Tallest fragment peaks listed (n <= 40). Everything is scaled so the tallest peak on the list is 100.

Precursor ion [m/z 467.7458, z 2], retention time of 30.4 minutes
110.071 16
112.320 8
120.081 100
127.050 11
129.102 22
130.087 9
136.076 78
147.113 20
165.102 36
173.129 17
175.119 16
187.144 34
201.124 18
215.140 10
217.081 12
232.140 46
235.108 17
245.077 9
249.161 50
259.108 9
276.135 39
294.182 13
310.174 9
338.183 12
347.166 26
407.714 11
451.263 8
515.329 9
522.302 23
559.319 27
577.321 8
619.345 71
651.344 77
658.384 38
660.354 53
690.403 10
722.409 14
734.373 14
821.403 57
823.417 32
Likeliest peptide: ISDPDLFK
Reliability: 0.99
Alternatives: none close
PTMs: none
Error: -4.0 ppm
Explained intensity: 32%
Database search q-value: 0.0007
Protein match: Lysine-specific demethylase 6B (KDM6B, O15054)
Organism: Homo sapiens
Neutral mass: 933.477 Da
Matched peaks: immonium F 120.08 | y1-H2O 129.10 | y1-NH3 130.09 | y1 147.11 | a2 173.13 | b2 201.12 | y2 294.18 | y5 2+ 310.17 | y5 619.35 | y6 734.37 | y7 821.40

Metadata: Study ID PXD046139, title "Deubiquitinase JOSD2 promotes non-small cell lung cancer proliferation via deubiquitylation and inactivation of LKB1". Source species: Homo sapiens. Protease: trypsin. How were the spectra acquired? On Q Exactive Plus, using HCD.